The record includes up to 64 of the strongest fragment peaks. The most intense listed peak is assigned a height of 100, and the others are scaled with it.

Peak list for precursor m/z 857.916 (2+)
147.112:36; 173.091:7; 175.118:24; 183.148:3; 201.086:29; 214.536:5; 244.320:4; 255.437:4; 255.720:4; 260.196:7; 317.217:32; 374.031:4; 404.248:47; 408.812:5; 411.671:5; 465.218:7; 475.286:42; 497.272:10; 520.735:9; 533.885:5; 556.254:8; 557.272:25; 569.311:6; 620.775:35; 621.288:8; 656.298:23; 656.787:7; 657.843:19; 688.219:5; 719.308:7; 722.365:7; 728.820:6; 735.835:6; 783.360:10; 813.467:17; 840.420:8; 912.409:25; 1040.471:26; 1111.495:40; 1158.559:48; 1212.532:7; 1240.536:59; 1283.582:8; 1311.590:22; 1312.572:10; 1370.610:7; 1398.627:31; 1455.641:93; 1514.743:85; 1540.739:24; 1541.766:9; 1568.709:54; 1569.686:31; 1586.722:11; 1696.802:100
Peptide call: AEAERPEEQAEASGLK
Confidence in the match: secure, 99%
Matched intensity: 72%
Bond coverage: 13 of 15
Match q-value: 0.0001
Protein: A-kinase anchor protein 12 (AKAP12, Q02952)
Residues the ladder does not order: A1-E2, P6-E7
Peaks accounted for: y1 = 147.112; y2 = 260.196; y3 = 317.217; y4 = 404.248; y5 = 475.286; y11 = 1158.559; y12(2+) = 657.843; y13(2+) = 722.365; y14 = 1514.743; b2 = 201.086; b5 = 557.272; b7 = 783.360; b8 = 912.409; b9 = 1040.471; b9(2+) = 520.735; b10 = 1111.495; b10(2+) = 556.254; b11 = 1240.536; b11(2+) = 620.775; b12 = 1311.590; b12(2+) = 656.298; b13 = 1398.627; b14 = 1455.641; b15 = 1568.709; b14-H2O(2+) = 719.308; a2 = 173.091; a12 = 1283.582; a13 = 1370.610

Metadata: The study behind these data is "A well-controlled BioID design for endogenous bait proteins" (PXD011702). The analysed material came from Homo sapiens. The sample: strain: HCT116; material: cells; treatment: doxorubicin and biotin; dose: doxorubicin 1 µM; biotin 50 µM; time: 24 h; medium: McCoy's 5A with dialyzed FBS; extract: streptavidin enrichment of biotinylated proteins. The proteins underwent trypsin digestion. Mass spectrometer used: Q Exactive. Note that fragments of known charge are reported as if singly charged.